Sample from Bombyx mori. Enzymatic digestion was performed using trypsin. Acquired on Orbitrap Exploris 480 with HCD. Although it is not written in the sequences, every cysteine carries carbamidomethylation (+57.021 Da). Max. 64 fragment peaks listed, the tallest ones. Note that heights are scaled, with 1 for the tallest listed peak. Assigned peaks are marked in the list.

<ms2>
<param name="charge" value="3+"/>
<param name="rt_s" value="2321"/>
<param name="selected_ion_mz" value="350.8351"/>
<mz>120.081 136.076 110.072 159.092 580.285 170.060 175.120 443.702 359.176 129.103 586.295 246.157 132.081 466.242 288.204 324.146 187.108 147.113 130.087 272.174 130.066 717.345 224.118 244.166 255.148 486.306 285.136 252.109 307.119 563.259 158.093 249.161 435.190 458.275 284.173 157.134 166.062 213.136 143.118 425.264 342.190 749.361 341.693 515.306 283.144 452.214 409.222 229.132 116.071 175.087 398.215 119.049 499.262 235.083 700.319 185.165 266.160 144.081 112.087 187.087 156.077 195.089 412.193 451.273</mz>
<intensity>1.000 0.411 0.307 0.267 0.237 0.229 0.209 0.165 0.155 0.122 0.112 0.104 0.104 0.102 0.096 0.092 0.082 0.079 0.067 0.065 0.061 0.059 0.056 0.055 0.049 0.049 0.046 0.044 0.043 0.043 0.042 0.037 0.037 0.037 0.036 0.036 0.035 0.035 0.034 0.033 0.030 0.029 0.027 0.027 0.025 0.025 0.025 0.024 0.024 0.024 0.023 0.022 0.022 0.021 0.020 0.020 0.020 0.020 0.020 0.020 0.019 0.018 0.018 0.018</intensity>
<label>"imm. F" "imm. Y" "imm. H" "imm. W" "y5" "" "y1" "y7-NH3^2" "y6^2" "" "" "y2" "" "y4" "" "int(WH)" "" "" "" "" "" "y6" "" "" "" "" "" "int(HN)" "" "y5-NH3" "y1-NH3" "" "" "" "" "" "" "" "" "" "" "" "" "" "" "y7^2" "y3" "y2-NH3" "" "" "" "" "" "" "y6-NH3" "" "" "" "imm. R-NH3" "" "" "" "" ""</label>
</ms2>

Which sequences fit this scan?
FWHNGYAR (99%)

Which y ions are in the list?
y1, y2, y3, y4, y5, y6 and y7.